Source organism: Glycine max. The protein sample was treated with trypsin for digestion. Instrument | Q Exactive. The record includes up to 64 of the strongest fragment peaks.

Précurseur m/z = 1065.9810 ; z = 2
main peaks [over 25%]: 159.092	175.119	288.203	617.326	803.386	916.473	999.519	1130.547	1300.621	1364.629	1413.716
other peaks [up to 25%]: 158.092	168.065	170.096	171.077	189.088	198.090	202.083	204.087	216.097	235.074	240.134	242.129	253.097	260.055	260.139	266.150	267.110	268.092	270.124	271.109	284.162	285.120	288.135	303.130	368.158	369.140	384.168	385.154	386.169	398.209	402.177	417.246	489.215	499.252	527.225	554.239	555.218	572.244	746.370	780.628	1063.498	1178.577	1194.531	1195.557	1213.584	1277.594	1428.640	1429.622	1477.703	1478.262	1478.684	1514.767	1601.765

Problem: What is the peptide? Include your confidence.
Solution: WTNSTISM[+15.9949]MM[+15.9949]LGEAEEIR, probable or WTNSTISM[+15.9949]M[+15.9949]MLGEAEEIR, outside chance
The doubt is over which residue is modified.

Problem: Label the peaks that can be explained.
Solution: y1-NH3 (158.092); imm W (159.092); int ST-H2O (171.077); y1 (175.119); int ST (189.088); int NS (202.083); int TN (216.097); int SM[+15.9949] (235.074); a2 (260.139); b2-H2O (270.124); int TNS-H2O (285.120); b2 (288.135); y2 (288.203); int TNS (303.130); b3-H2O (384.168); b3-NH3 (385.154); b3 (402.177); y3 (417.246); b4 (489.215); b5-H2O (572.244); y5 (617.326); y6 (746.370); y7 (803.386); y8 (916.473); y9 (1063.498); y10-CH4SO (1130.547); y11-CH4SO (1277.594); y12-CH4SO (1364.629); y13-CH4SO (1477.703)

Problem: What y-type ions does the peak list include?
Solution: y1, y2, y3, y5, y6, y7, y8 and y9.

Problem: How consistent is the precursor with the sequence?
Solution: The theoretical m/z is 1065.9789, which gives an error of +2.0 ppm.